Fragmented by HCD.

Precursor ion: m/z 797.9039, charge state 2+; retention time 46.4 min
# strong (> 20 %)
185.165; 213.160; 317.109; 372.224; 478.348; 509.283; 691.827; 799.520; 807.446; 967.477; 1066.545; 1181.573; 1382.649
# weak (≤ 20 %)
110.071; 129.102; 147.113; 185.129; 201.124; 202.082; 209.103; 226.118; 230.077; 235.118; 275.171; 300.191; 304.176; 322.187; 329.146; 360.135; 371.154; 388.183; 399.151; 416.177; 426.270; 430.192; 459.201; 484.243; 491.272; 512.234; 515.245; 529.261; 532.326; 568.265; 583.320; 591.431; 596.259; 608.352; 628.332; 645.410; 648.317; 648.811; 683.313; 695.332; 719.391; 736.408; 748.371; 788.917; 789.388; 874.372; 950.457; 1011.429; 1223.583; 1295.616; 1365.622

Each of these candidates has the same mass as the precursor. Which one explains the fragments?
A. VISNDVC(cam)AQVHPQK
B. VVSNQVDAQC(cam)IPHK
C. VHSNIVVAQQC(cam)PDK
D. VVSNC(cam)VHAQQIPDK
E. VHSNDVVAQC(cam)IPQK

Result: A, VISNDVC(cam)AQVHPQK. Per candidate, the matched b and y ions number 21 for A, 2 for B, 2 for C, 2 for D and 6 for E.

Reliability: 0.99
Ions assigned:
imm(H)	110.07
y1-H2O	129.10
y1	147.11
a2	185.17
internal IS	201.12
internal SN	202.08
b2	213.16
internal PQ	226.12
internal ND	230.08
internal HP	235.12
y2	275.17
b3	300.19
internal SND	317.11
internal NDV	329.15
internal C(cam)AQ	360.14
y3	372.22
internal SNDV	416.18
internal ISND	430.19
internal VC(cam)AQ	459.20
y8^2	484.24
y4-H2O	491.27
y4	509.28
b5-NH3	512.23
b5	529.26
y5	608.35
b6	628.33
y11^2	648.32
y12-NH3^2	683.31
y12^2	691.83
y6	736.41
y13^2	748.37
prec-NH3^2	789.39
y7	807.45
y8-NH3	950.46
y8	967.48
y9	1066.55
y10	1181.57
b11	1223.58
y11	1295.62
y12-NH3	1365.62
y12	1382.65